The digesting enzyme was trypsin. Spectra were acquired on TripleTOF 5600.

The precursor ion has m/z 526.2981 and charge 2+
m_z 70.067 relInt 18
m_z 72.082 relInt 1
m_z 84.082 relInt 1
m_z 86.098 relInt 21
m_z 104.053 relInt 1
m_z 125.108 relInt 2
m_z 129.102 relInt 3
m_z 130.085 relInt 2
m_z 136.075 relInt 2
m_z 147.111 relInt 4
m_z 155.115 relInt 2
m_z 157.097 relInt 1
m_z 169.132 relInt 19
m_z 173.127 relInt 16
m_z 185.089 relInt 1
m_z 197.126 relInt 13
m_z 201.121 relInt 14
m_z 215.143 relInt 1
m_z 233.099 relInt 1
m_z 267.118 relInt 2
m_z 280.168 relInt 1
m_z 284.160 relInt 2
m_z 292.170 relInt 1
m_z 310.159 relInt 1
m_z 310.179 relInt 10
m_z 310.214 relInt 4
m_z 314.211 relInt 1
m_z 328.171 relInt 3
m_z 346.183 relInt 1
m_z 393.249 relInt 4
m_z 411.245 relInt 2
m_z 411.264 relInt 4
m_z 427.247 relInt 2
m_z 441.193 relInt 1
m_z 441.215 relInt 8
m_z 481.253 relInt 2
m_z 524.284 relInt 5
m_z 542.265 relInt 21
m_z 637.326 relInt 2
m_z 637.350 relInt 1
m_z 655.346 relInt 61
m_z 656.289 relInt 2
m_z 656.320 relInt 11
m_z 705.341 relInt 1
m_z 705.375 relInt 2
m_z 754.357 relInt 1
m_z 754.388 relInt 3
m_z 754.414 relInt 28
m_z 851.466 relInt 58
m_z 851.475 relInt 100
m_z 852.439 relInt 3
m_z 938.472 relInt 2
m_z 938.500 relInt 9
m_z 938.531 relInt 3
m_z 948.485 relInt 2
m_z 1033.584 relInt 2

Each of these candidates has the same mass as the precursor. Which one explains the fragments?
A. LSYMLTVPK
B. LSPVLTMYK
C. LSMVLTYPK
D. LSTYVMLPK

Candidate B, LSPVLTMYK. Ion types: b and y; matched: 4 for A, 10 for B, 4 for C and 4 for D.

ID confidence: 0.99
Annotated peaks: 70.067 immonium P, 72.082 immonium V, 84.082 immonium K-NH3, 86.098 immonium L/I, 104.053 immonium M, 129.102 y1-H2O+, 130.085 y1-NH3+, 136.075 immonium Y, 147.111 y1+, 157.097 SP-CO internal, 169.132 PV-CO internal, 173.127 a2+, 185.089 SP internal, 197.126 PV internal, 201.121 b2+, 215.143 LT internal, 233.099 TM internal, 280.168 b3-H2O+, 284.160 SPV internal, 292.170 y2-H2O+, 310.179 y2+, 310.214 PVL internal, 314.211 VLT internal, 328.171 y5++, 346.183 LTM internal, 411.264 PVLT internal, 441.215 y3+, 542.265 y4+, 655.346 y5+, 754.414 y6+, 851.466 y7+, 938.500 y8+